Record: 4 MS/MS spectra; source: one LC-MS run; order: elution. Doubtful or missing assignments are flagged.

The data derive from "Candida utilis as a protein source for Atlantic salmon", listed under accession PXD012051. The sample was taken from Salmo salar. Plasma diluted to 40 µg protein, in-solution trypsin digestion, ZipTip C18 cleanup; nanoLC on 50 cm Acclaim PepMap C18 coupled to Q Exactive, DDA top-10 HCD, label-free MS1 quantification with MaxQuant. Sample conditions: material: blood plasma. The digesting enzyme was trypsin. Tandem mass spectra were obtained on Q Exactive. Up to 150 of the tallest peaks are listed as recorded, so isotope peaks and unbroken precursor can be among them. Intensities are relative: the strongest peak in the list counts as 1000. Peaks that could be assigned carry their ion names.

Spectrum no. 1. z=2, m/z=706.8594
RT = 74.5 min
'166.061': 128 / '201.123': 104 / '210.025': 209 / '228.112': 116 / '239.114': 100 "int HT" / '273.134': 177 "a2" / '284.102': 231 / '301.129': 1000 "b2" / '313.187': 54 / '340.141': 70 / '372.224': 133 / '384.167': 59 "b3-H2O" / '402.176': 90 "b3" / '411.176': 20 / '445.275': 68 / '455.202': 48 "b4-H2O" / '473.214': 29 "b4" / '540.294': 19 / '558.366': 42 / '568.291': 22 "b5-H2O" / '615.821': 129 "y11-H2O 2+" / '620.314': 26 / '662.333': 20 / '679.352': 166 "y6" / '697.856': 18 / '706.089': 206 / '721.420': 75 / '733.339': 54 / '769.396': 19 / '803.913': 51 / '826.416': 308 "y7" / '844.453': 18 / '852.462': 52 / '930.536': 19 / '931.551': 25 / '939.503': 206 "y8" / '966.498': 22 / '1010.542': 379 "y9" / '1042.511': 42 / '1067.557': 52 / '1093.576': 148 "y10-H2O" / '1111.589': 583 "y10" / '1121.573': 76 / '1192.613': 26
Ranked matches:
#1 YHTAIFGFSVNR via the M+1 peak (strong)
Cleavages seen: 5 of 11
Protein: Apolipoprotein B-100 (apoba, A0A1S3SQ44)
Location: 4064-4075

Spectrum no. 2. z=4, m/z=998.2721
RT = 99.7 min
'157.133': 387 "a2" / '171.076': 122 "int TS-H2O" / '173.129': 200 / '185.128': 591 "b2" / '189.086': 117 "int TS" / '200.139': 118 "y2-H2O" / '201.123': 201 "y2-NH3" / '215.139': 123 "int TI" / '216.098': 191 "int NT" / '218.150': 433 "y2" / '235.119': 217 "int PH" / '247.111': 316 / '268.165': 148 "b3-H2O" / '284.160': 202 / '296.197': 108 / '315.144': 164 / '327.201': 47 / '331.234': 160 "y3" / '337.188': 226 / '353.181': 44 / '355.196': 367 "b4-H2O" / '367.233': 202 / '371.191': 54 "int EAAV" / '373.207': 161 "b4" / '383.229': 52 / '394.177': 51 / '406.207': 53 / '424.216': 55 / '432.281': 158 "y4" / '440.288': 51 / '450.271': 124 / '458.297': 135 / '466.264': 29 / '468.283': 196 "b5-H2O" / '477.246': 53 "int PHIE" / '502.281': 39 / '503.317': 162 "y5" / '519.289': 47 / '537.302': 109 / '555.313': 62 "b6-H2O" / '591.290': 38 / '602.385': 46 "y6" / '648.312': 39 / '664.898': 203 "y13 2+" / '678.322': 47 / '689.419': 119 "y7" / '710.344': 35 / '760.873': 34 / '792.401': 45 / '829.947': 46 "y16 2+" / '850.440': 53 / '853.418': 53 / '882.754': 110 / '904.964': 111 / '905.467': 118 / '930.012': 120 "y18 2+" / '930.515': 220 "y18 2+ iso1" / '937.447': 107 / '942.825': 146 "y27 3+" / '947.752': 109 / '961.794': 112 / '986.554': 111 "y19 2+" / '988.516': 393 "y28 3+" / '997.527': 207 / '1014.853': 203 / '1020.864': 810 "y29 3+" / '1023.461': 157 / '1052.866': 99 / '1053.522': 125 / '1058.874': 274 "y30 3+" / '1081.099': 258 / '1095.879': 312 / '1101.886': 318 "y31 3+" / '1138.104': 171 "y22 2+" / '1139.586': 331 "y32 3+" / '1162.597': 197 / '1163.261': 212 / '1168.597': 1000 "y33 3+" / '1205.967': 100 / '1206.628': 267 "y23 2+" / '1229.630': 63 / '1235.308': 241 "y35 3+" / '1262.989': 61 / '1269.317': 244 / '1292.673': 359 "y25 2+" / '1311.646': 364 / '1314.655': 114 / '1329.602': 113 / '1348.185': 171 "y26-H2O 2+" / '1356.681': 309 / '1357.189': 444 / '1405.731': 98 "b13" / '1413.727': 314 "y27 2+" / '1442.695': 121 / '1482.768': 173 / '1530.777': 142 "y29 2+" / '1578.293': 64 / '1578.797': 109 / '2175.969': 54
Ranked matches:
#1 LATSLSLENPHIEGN[Deamidated]HDSTISLNTDRLEAAVSVATIAK via the M+1 peak (moderate)
#2 LATSLSLENPHIEGNHDSTISLNTDRLEAAVSVATIAK via the M+2 peak (very weak)

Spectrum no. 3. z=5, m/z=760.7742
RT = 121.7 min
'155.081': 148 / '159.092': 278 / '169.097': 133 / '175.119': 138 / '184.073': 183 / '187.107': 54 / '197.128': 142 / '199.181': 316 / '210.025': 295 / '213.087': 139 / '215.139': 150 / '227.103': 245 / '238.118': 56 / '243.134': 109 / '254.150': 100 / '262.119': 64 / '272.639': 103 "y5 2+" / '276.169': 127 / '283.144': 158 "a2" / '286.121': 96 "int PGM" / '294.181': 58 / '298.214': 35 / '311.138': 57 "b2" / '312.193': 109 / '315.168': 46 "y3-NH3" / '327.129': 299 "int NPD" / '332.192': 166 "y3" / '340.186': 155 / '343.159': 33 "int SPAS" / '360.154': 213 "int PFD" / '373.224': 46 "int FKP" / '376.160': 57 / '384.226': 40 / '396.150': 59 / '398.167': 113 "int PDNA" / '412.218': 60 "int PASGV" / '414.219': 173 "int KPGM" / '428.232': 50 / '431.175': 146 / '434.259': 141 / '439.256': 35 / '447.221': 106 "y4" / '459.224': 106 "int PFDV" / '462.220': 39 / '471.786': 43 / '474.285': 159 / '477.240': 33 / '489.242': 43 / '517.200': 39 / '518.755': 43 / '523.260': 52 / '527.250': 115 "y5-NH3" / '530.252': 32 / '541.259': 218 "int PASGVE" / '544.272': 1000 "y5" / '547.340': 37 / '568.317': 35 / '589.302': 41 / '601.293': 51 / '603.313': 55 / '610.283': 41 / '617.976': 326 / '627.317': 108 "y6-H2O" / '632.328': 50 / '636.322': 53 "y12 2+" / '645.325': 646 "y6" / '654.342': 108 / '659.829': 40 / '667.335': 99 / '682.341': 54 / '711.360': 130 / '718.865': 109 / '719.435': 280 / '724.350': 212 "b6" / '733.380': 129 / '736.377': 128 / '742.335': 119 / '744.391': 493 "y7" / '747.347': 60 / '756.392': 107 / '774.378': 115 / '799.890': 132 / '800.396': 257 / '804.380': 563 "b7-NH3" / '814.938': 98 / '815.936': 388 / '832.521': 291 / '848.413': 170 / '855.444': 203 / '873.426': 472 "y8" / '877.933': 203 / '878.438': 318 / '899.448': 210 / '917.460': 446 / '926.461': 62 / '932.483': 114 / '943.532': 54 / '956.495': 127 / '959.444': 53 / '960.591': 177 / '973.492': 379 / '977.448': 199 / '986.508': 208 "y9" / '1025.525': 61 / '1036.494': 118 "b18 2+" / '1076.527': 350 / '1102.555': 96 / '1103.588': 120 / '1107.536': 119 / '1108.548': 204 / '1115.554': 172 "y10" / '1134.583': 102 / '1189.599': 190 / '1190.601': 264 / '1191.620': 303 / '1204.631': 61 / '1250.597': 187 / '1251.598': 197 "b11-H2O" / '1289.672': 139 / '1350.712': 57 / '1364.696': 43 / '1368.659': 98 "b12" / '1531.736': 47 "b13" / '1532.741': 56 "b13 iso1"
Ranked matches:
#1 YFKPGMPFDVSVYITNPDNSPASGVEIEVTPDNAK via the M+1 peak (strong)
Cleavages seen: 14 of 34

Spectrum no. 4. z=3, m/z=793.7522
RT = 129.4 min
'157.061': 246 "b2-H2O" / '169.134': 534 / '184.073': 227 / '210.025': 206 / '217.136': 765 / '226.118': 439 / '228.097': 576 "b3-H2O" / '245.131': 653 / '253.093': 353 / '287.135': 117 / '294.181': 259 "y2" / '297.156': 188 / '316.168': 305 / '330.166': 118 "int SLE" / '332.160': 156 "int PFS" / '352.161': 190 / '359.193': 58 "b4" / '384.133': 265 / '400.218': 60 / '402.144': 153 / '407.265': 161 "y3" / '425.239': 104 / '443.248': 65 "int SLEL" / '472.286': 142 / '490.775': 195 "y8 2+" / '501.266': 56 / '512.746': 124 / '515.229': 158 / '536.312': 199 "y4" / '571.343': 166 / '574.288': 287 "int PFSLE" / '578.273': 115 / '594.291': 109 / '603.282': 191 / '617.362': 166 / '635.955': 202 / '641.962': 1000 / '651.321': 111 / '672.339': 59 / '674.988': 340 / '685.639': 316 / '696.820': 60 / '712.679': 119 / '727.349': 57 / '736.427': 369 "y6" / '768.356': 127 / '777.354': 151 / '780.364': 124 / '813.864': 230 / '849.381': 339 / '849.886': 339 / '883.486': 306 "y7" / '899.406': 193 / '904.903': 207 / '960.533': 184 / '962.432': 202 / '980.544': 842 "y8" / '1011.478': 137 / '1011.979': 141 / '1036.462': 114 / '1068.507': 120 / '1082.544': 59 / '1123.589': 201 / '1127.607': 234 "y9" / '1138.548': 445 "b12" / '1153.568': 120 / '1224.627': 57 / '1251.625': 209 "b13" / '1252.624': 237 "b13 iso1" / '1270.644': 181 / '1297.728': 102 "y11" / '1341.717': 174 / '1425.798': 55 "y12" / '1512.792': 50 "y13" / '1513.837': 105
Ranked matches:
#1 SSALELAGHSQGLFPFSLELFK via the M+1 peak (very strong)
Cleavages seen: 12 of 21
Protein: Oncoprotein-induced transcript 3 protein (oit3, A0ABM3DHJ1)
Location: 379-400